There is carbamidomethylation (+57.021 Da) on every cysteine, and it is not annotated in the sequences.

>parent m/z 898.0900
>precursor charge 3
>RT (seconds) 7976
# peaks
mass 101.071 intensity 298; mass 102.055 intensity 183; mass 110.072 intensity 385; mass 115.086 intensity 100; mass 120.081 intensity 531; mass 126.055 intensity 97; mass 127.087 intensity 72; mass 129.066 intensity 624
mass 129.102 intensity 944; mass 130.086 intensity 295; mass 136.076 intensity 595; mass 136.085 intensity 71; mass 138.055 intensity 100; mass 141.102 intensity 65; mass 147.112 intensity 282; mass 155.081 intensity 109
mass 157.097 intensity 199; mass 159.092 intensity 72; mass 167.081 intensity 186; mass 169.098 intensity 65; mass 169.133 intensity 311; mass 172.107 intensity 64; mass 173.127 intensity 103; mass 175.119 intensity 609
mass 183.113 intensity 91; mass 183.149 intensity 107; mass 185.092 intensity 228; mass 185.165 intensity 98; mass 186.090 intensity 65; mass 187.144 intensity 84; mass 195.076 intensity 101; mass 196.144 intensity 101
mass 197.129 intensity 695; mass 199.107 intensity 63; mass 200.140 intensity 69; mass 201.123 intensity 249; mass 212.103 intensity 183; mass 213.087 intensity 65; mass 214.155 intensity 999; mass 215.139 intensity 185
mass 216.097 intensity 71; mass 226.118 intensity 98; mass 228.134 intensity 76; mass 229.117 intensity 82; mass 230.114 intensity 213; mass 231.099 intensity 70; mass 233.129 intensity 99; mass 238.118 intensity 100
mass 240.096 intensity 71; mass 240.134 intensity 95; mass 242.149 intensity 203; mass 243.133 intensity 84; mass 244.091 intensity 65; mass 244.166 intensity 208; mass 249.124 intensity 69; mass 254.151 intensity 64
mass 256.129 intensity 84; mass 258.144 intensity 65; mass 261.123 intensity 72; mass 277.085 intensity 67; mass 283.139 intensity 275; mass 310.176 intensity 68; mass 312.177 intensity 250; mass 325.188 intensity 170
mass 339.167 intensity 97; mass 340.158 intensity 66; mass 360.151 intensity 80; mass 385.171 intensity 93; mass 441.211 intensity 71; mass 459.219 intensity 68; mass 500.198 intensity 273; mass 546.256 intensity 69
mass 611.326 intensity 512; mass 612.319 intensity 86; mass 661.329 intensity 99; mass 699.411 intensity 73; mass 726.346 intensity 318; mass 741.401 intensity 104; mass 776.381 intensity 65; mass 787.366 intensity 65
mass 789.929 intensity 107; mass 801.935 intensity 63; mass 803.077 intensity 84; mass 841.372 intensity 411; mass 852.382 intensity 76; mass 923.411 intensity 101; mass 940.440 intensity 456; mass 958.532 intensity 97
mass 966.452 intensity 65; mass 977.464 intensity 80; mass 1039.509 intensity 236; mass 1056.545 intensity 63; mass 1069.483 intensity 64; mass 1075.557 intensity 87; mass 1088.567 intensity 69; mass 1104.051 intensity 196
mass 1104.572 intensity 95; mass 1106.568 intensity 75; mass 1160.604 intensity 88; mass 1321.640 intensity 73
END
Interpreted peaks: 101.071 = a1, 102.055 = imm E, 110.072 = imm H, 175.119 = y1, 212.103 = GGP internal, 214.155 = a2, 238.118 = PSA-H2O internal, 242.149 = b2, 256.129 = PSA internal, 283.139 = PGQ internal, 312.177 = y2, 340.158 = GPGQ internal, 385.171 = PSAE internal, 500.198 = PSAED internal, 611.326 = y5, 661.329 = y12 2+, 726.346 = y6, 841.372 = y7, 923.411 = y8-NH3, 940.440 = y8, 966.452 = b9-NH3, 1039.509 = y9, 1321.640 = y12
Best candidate: QIPSAEDLETDGGGPGQVVDDGLEHR as its M+1 isotope
Reliability: 90%
PTMs: none; Matched intensity: 36%; From protein: Histone deacetylase 7 (HDAC7, Q8WUI4); Residues: 402-427; Measured neutral mass: 2691.248 Da (M+1 peak); Residues whose order the peaks leave open: Q1-I2, P3-G14, P15-Q17, G22-E24

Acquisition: Sample origin: Homo sapiens. Recorded for this sample: material: primary fibroblasts; treatment: untreated control; extract: cytoplasmic fraction; method: LC-MS/MS data-dependent, Q Exactive, label-free. For digestion, trypsin was used. These are HCD spectra.